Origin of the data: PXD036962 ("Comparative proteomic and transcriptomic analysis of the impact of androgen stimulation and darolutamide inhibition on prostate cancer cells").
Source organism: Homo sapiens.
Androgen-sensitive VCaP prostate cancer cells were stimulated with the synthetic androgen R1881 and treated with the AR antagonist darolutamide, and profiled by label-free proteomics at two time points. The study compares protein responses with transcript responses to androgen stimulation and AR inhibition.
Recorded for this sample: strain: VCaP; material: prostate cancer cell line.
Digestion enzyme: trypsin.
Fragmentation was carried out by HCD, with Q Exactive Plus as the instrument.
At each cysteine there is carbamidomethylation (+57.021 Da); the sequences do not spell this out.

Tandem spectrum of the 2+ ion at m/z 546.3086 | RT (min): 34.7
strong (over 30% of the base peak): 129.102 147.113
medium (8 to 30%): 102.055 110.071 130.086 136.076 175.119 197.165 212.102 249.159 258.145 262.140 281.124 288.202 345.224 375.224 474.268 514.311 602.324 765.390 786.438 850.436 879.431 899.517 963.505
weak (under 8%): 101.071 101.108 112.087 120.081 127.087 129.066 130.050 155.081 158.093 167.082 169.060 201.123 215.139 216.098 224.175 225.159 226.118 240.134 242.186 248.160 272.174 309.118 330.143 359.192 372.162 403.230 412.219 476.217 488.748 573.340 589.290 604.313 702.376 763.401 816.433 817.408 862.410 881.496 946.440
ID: KLSQM(+15.99)ILDK 0.99
PTMs: oxidation on M5
Chemical formula: C47H86N12O15S
Error: -2.7 ppm
Bond coverage: 6 of 8
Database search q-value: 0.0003
Order taken from the database: K1-L2, Q4-M5
Fragment ions:
m/z 129.102: y1-H2O
m/z 147.113: y1
m/z 786.438: y7-CH4SO
m/z 130.086: y1-NH3
m/z 262.140: y2
m/z 850.436: y7
m/z 899.517: y8-CH4SO
m/z 375.224: y3
m/z 514.311: precursor-CH4SO²⁺
m/z 101.071: imm(Q)
m/z 101.108: a1
m/z 476.217: internal LSQM(+15.99)
m/z 604.313: b5
m/z 224.175: b2-H2O
m/z 242.186: b2
m/z 763.401: y6
m/z 225.159: b2-NH3